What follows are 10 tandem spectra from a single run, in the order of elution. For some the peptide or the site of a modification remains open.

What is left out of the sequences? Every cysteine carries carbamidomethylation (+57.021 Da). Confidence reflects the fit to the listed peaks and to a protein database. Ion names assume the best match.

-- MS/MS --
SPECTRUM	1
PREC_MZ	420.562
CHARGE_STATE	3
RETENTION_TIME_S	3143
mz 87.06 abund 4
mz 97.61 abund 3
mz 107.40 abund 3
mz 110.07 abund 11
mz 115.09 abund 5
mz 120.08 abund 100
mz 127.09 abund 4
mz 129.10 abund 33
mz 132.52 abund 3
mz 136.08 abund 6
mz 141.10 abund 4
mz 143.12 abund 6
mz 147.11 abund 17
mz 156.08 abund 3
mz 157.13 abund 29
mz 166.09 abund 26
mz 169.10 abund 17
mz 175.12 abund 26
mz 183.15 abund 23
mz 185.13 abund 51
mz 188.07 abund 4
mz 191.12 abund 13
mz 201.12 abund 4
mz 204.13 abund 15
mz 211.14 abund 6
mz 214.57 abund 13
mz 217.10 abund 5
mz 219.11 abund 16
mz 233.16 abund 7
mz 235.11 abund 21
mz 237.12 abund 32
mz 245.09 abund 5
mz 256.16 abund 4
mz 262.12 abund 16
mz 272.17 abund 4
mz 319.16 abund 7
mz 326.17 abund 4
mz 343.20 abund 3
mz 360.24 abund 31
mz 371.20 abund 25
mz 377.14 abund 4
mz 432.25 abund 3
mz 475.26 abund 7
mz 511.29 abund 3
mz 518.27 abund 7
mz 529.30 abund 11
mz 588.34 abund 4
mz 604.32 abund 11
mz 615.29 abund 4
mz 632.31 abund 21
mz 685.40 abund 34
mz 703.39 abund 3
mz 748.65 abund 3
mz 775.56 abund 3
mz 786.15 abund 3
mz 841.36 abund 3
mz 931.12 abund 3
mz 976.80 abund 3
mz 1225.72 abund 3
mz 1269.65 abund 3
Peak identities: 120.08 (b2-NH3++); 129.10 (y1-H2O); 371.20 (b3); 632.31 (b5); 147.11 (y1); 204.13 (y2); 529.30 (y5); 604.32 (a5); 518.27 (b4); 319.16 (y3); 326.17 (int PLD); 615.29 (b5-NH3); 87.06 (imm. N); 511.29 (y5-H2O); 432.25 (y4)
Top candidate: RVDFNVPLDGK
Confidence: 99%
Monoisotopic mass: 1258.6670 Da | Specificity: one end was not made by the enzyme | Order not shown by the fragments: R1-D3

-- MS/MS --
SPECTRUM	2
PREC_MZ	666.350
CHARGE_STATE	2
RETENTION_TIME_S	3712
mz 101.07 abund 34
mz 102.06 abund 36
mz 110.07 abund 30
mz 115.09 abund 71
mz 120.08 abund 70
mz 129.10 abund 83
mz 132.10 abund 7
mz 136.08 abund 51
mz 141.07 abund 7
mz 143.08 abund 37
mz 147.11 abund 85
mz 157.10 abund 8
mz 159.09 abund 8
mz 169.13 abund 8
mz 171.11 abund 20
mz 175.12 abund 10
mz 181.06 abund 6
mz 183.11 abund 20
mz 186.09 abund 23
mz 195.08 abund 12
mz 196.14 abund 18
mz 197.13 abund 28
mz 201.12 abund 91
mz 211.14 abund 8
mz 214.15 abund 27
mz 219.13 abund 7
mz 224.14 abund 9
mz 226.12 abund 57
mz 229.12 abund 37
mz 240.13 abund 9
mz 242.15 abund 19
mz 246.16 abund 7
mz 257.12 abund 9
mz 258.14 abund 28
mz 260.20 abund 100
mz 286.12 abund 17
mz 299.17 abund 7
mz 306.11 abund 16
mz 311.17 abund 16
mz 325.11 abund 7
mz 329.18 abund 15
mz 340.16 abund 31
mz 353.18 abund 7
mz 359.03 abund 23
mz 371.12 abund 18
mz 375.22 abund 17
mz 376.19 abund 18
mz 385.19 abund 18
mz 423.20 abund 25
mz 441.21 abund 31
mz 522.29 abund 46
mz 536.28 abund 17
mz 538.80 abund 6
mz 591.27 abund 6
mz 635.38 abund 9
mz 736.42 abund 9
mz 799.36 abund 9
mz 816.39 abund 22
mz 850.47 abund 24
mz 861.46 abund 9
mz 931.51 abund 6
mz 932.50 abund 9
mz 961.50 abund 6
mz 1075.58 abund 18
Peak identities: 260.20 (y2); 147.11 (y1); 129.10 (y1-H2O); 115.09 (a2); 120.08 (imm. F); 522.29 (y4); 143.08 (b2); 101.07 (imm. Q); 340.16 (int NPQ); 441.21 (int PQNT); 850.47 (y7); 376.19 (int IFD); 1075.58 (y9); 375.22 (y3); 311.17 (int NTI-H2O); 329.18 (int NTI); 257.12 (b3); 736.42 (y6); 635.38 (y5); 961.50 (y8-NH3)
Top candidate: AANPQNTIFDIK
Confidence: 99%
Monoisotopic mass: 1330.6881 Da | Specificity: one end was not made by the enzyme | Order not shown by the fragments: P4-Q5

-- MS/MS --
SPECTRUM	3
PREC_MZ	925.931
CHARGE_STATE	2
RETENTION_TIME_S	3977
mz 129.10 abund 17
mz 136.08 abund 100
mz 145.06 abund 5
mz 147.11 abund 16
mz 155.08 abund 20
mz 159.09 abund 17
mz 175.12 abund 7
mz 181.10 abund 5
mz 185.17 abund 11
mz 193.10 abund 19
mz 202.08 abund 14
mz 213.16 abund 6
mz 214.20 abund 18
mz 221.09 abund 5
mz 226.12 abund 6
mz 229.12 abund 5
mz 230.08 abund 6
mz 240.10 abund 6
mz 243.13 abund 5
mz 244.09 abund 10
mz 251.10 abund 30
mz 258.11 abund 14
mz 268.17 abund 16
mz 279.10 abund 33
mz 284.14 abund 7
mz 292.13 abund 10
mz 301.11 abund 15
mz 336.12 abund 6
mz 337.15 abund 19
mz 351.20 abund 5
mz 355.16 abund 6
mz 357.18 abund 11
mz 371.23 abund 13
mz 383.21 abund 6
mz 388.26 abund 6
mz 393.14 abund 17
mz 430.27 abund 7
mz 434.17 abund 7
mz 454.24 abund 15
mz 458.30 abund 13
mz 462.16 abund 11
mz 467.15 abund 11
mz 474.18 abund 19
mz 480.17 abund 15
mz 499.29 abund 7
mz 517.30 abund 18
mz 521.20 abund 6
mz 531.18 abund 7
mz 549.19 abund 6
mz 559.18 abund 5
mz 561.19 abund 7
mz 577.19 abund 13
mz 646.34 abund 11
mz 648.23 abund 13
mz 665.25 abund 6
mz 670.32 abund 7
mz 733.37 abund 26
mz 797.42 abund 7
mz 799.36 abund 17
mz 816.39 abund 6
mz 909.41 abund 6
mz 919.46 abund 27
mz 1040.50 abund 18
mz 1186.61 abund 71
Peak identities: 136.08 (imm. Y); 1186.61 (y10); 279.10 (int YD); 251.10 (int YD-CO); 919.46 (y7); 733.37 (y6); 155.08 (int PG); 474.18 (int SEEQ); 193.10 (int GY-CO); 517.30 (y4); 129.10 (y1-H2O); 393.14 (int YDN); 159.09 (imm. W); 147.11 (y1); 268.17 (int PGI); 301.11 (int DNA); 480.17 (b5); 454.24 (int PGIW); 202.08 (b3); 258.11 (int EQ); 577.19 (b6-NH3); 648.23 (b7-NH3); 371.23 (y3-NH3); 462.16 (b5-H2O); 646.34 (y5); 670.32 (int PGIWSE); 499.29 (y4-H2O); 336.12 (int GYD); 816.39 (y14-H2O++); 240.10 (int EQ-H2O); 226.12 (int APG); 230.08 (int DN); 388.26 (y3); 665.25 (b7); 221.09 (int GY); 145.06 (b2)
Top candidate: SGGYDNAPGIWSEEQIK
Confidence: 99%
Monoisotopic mass: 1849.8483 Da | Specificity: one end was not made by the enzyme | Order not shown by the fragments: S1-G2, Y4-D5, N6-A7, P8-I10, Q15-I16

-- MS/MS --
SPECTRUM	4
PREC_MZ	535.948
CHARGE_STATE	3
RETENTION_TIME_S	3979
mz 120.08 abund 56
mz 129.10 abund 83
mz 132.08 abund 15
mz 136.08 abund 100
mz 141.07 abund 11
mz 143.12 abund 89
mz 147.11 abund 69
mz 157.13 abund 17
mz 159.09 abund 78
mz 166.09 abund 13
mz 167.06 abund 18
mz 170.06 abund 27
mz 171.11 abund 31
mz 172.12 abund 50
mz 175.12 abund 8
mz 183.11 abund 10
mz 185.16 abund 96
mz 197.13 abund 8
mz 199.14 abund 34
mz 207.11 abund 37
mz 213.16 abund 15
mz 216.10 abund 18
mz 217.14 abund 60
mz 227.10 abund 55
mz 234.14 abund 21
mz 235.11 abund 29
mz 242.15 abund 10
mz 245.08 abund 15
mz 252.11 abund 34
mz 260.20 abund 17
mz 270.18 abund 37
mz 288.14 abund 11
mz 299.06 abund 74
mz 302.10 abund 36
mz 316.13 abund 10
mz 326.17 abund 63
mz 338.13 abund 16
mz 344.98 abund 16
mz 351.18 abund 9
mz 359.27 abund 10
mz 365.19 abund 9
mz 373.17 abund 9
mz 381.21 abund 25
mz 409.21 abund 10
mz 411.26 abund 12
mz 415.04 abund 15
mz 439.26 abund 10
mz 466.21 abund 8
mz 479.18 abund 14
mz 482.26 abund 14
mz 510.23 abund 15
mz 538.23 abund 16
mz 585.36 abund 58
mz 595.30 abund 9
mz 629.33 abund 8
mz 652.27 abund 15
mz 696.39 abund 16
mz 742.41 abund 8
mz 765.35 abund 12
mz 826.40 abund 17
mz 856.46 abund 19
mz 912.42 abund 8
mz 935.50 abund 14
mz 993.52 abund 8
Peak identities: 136.08 (imm. Y); 185.16 (a2); 129.10 (y1-H2O); 147.11 (y1); 120.08 (imm. F); 270.18 (b3); 302.10 (int GED); 381.21 (y3); 856.46 (y7); 213.16 (b2); 482.26 (y4); 365.19 (int HNL); 351.18 (int VHN); 629.33 (y5); 993.52 (y8); 466.21 (int DVHN); 742.41 (y6)
Top candidate: IVGEDVHNLFTYAK
Confidence: 98%
Monoisotopic mass: 1604.8199 Da | Specificity: one end was not made by the enzyme | Order not shown by the fragments: I1-V2, E4-V6, Y12-A13

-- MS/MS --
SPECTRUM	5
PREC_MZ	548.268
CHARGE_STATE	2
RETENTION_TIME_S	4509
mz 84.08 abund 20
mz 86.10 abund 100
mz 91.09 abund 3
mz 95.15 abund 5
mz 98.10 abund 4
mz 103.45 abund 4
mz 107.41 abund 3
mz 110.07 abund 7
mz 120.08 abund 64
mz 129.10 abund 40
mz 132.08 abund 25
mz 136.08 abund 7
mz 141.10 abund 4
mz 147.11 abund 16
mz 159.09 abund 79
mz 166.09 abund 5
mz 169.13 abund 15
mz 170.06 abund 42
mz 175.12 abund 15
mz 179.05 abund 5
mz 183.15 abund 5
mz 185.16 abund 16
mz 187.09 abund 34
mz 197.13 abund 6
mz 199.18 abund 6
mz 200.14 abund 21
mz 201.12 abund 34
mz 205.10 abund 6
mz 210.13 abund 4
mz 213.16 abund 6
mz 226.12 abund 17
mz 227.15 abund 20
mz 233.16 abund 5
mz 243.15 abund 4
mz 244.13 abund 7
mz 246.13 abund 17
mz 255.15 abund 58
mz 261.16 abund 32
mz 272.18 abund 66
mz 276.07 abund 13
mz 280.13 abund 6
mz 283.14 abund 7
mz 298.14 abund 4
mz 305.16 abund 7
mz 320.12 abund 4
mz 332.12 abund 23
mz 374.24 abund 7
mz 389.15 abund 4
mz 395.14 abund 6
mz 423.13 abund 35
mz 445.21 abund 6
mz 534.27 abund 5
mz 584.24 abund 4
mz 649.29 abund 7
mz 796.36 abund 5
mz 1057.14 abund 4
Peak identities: 86.10 (imm. L/I); 159.09 (imm. W); 272.18 (a2); 120.08 (imm. F); 129.10 (y1-H2O); 423.13 (int FDC); 261.16 (y2); 84.08 (imm. K-NH3); 147.11 (y1); 649.29 (y5); 244.13 (y2-NH3); 374.24 (y3); 796.36 (y6); 534.27 (y4); 243.15 (y2-H2O); 389.15 (int DCI)
Top candidate: WIFDCINK
Confidence: 98%
Monoisotopic mass: 1094.5219 Da | Specificity: one end was not made by the enzyme | Order not shown by the fragments: W1-I2

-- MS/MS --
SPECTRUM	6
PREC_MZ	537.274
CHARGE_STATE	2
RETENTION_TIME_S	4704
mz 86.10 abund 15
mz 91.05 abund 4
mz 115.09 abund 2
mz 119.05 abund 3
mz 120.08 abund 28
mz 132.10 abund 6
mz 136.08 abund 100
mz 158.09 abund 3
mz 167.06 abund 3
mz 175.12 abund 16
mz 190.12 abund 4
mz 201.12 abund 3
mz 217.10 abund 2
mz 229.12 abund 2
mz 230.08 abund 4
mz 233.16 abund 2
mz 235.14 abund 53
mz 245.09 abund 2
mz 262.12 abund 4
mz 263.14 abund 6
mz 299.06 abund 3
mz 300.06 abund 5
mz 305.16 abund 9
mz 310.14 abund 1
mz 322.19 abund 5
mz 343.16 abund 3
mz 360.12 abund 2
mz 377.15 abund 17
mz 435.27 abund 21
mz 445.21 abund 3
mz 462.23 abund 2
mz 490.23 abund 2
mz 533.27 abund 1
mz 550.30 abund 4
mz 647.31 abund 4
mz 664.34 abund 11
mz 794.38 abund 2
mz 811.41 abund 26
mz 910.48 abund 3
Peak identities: 136.08 (imm. Y); 235.14 (a2); 120.08 (imm. F); 811.41 (y6); 435.27 (y3); 377.15 (int FND); 175.12 (y1); 86.10 (imm. L/I); 664.34 (y5); 305.16 (y2-NH3); 263.14 (b2); 322.19 (y2); 262.12 (int FN); 550.30 (y4); 647.31 (y5-NH3); 230.08 (int ND); 910.48 (y7); 158.09 (y1-NH3); 343.16 (int NDI); 201.12 (int DI-CO); 794.38 (y6-NH3); 229.12 (int DI); 490.23 (int FNDI); 533.27 (y4-NH3)
Top candidate: YVFNDIFR
Confidence: 99%
Monoisotopic mass: 1072.5342 Da | Specificity: one end was not made by the enzyme | Order not shown by the fragments: none

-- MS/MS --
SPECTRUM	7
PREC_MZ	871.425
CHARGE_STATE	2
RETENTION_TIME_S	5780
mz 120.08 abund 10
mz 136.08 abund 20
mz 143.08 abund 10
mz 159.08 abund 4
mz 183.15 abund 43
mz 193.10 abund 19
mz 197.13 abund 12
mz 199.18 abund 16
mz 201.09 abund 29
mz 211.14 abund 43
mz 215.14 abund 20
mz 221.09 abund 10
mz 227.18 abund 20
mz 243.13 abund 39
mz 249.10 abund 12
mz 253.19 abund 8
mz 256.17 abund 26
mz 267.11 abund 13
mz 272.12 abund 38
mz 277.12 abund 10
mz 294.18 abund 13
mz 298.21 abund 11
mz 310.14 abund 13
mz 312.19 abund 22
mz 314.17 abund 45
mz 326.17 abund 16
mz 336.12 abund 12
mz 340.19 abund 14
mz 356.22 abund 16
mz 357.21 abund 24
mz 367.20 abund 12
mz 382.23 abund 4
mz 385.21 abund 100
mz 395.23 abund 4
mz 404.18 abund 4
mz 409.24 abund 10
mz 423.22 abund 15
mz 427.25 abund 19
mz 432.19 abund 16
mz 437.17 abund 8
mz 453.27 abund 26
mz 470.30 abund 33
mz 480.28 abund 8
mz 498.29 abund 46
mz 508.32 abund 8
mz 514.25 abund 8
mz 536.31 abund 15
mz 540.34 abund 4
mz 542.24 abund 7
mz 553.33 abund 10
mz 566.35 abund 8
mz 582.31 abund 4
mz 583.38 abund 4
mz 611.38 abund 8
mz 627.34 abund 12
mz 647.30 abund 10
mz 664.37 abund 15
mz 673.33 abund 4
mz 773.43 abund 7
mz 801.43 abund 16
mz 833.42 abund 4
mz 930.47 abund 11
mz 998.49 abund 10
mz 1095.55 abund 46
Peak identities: 1095.55 (y9); 136.08 (imm. Y); 193.10 (a2); 432.19 (y3); 336.12 (b3); 647.30 (b6); 120.08 (imm. F); 221.09 (b2); 277.12 (y2-H2O); 998.49 (y8); 542.24 (y4-H2O); 673.33 (y5)
Top candidate: GYDPLTPPDLLQHEF
Confidence: 90%
Monoisotopic mass: 1740.8359 Da | Specificity: one end was not made by the enzyme | Order not shown by the fragments: G1-Y2, P4-T6, P8-L10, L11-Q12, H13-F15

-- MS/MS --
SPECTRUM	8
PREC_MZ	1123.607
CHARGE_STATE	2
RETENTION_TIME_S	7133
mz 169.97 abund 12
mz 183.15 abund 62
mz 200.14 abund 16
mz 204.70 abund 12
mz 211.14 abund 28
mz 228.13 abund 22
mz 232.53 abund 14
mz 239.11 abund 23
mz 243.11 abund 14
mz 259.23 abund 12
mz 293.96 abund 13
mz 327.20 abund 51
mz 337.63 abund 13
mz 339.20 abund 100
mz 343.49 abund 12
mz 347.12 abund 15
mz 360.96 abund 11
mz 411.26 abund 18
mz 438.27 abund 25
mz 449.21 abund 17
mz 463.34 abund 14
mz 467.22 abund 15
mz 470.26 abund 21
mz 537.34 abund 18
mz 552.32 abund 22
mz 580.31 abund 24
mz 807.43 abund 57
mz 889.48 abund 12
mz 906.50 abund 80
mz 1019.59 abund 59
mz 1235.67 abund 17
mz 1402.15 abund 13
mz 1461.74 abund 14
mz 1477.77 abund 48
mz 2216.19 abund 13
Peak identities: 339.20 (int PIQ); 906.50 (b8); 183.15 (int PI-CO); 1019.59 (b9); 807.43 (b7); 327.20 (int INV); 1477.77 (b13); 211.14 (int PI); 438.27 (int PIQV); 580.31 (b5); 239.11 (b2); 552.32 (a5); 228.13 (int IN); 537.34 (int PIQVV); 449.21 (b4-H2O); 1235.67 (b11); 200.14 (int IN-CO); 467.22 (b4); 243.11 (int QN); 889.48 (b8-NH3)
Top candidate: HTLDIINVLTDQNPIQVVVD
Confidence: 90%
Monoisotopic mass: 2245.1954 Da | Specificity: one end was not made by the enzyme | Order not shown by the fragments: H1-T2, L3-D4, I6-N7, T10-D11, Q12-N13, P14-D20

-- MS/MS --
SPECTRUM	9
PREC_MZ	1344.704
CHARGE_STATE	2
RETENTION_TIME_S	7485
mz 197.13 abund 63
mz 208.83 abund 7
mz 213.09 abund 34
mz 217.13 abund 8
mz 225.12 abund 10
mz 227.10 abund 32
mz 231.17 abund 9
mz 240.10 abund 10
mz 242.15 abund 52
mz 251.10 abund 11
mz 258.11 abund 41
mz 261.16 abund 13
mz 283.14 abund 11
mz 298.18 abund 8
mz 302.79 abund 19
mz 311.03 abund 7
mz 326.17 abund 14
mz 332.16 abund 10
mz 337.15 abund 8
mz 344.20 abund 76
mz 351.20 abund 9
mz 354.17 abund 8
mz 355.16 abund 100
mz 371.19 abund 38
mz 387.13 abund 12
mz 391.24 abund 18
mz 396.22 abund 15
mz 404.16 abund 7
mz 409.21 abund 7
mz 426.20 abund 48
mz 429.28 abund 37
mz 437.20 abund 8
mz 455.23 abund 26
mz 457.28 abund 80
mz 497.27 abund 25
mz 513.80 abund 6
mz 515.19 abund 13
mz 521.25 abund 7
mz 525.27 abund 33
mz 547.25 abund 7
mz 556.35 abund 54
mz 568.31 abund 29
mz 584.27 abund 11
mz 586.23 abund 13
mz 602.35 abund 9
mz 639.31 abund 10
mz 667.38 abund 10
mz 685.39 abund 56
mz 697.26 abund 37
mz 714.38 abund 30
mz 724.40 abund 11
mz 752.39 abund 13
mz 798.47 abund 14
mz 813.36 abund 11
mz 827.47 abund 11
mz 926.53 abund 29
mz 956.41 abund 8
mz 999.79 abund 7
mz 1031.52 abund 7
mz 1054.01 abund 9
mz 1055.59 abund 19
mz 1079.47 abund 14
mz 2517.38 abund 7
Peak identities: 242.15 (b2); 371.19 (b3); 714.38 (b6); 926.53 (b8); 1055.59 (b9); 827.47 (b7); 225.12 (b2-NH3); 231.17 (y2); 354.17 (b3-NH3)
Top candidate: IQEPVFLVEIQCPEQAVGGIYSVL
Confidence: 75%

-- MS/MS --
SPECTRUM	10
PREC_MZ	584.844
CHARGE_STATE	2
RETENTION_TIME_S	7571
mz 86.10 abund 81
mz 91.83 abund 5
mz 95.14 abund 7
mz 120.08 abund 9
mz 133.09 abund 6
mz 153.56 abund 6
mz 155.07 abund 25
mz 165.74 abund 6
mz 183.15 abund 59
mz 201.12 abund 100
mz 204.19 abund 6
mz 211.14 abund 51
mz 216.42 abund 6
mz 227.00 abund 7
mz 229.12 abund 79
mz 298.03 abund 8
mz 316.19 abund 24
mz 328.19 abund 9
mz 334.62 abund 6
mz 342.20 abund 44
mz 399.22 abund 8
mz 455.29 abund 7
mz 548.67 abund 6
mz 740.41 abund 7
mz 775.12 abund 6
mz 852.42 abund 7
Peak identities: 201.12 (a2); 86.10 (imm. L/I); 229.12 (b2); 183.15 (int PL-CO); 211.14 (int PL); 342.20 (b3); 316.19 (y3); 328.19 (int LDV); 399.22 (int LDVA); 455.29 (b4)
Top candidate: DLLLLDVAPLS
Confidence: 70%

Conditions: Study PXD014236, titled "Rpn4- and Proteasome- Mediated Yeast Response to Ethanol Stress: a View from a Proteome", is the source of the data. Organism: Saccharomyces cerevisiae. Sample details: medium: YPD. Cleavage enzyme: trypsin. Tandem mass spectra were obtained on Q Exactive HF.